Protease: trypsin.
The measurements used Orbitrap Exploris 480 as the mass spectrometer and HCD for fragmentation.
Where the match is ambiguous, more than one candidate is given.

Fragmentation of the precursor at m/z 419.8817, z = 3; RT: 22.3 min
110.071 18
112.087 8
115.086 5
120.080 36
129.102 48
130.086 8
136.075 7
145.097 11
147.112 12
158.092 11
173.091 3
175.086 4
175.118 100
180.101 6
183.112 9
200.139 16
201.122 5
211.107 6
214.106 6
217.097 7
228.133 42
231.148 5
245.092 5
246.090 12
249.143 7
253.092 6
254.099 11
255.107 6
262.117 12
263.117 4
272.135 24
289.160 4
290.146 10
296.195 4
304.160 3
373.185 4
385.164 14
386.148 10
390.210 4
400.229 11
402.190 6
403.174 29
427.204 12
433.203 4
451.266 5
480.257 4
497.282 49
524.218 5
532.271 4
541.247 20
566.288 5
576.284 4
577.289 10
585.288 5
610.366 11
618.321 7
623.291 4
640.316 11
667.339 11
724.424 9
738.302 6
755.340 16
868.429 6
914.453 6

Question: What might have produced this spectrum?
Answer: KFNLDVNHDR [99%]

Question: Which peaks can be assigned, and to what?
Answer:
175.12 → y1 +R
290.15 → y2 +D
427.20 → y3 +H
214.11 → y3²⁺
541.25 → y4 +N
640.32 → y5 +V
755.34 → y6 +D
868.43 → y7 +L
390.21 → b3 +KFN
618.32 → b5 +LD
158.09 → y1-NH3
272.14 → y2-H2O
524.22 → y4-NH3
623.29 → y5-NH3
373.19 → b3-NH3
200.14 → int. NL-CO
228.13 → int. NL
253.09 → int. HD
262.12 → int. FN
110.07 → immonium H
112.09 → immonium R-NH3
120.08 → immonium F

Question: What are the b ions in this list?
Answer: b3 and b5.

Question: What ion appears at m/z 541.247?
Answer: That peak, m/z 541.247, is y4: the last 4 residues (NHDR), charge 1+.